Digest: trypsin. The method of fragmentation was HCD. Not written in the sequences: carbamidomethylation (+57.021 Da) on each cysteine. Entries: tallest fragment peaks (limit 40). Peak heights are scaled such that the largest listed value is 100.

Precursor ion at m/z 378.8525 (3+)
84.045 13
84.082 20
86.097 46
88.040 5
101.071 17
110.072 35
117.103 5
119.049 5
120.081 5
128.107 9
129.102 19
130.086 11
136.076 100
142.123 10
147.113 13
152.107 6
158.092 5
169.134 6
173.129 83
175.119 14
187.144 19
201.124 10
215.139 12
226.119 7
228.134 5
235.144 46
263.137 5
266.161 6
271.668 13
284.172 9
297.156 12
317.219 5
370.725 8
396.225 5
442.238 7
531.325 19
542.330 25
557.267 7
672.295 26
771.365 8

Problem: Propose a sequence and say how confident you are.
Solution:
  TVYVDDGTHK: very high, 99%

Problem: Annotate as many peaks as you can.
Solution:
84.082: K-NH3 immonium
88.040: D immonium
110.072: H immonium
129.102: y1-H2O
130.086: y1-NH3
136.076: Y immonium
147.113: y1
173.129: a2
201.124: b2
235.144: internal-VY-CO
263.137: internal-VY
266.161: y2-H2O
284.172: y2
442.238: y4
557.267: y5
672.295: y6
771.365: y7

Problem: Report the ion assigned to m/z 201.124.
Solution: m/z 201.124 is due to b2, that is, the first 2 residues (TV), charge 1+.

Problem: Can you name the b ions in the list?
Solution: b2.